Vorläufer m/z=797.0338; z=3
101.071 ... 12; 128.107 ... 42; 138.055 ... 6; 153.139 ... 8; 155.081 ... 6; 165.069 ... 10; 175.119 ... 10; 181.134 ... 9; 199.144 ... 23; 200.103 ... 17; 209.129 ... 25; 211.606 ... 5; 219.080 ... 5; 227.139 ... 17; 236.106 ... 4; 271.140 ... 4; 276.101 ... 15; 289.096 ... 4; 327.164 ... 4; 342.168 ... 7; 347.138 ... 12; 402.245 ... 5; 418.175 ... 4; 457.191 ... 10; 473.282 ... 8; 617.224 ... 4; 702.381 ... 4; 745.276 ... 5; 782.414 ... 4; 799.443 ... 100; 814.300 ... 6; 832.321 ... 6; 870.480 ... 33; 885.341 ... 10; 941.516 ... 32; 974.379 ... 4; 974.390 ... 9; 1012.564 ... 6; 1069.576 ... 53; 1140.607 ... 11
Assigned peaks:
ion	m/z
y1 +R	175.12
y4 +GGL	402.25
y5 +A	473.28
y7 +TQ	702.38
y8 +P	799.44
y9 +A	870.48
y10 +A	941.52
y11 +A	1012.56
y12 +G	1069.58
y13 +A	1140.61
b2 +[Acetyl]-LA	227.14
b3 +D	342.17
b4 +D	457.19
b5 +C[Carbamidomethyl]	617.22
b6 +Q	745.28
b7 +S	832.32
b9 +AA	974.39
y8-NH3	782.41
b2-H2O	209.13
b7-H2O	814.30
b8-H2O	885.34
a1	128.11
a2	199.14
internal QA	200.10
internal AM[Oxidation]	219.08
internal AGAA	271.14
internal M[Oxidation]Q	276.10
internal C[Carbamidomethyl]Q	289.10
internal PTQ	327.16
internal AM[Oxidation]Q	347.14
internal AAM[Oxidation]Q	418.18
immonium Q	101.07
ID: [Acetyl]-LADDC[Carbamidomethyl]QSAAM[Oxidation]QAGAAAPTQAGGLR (0.85); or other (0.15)
Modifications: acetylation on the N-terminus, carbamidomethylation on C5 and oxidation on M10; Mass error: -0.1 ppm; Share of listed intensity explained: 91%; Bonds covered: 17 of 23; Protein match: Hypothetical membrane associated protein (H16_A2637, Q0K8F2); Location: 132-155; Taxon: Cupriavidus necator; Neutral mass: 2388.080 Da; Order not fixed by the main ion series: L1-A2, M10-Q11, T18-Q19, G21-L23

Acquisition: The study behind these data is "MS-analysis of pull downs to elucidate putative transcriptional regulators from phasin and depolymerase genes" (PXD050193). Origin (species): Cupriavidus necator H16. The sample: strain: Re2058/pCB113 (derived from H16); material: promoter pull-down eluate from crude protein extract; medium: mineral salts medium with canola oil and urea; treatment: promoter DNA pull-down. Protease for the digest: trypsin. Instrument for these spectra: Q Exactive HF. Peaks come from MaxQuant's processed lists, in which most multiply charged fragments are given as 1+.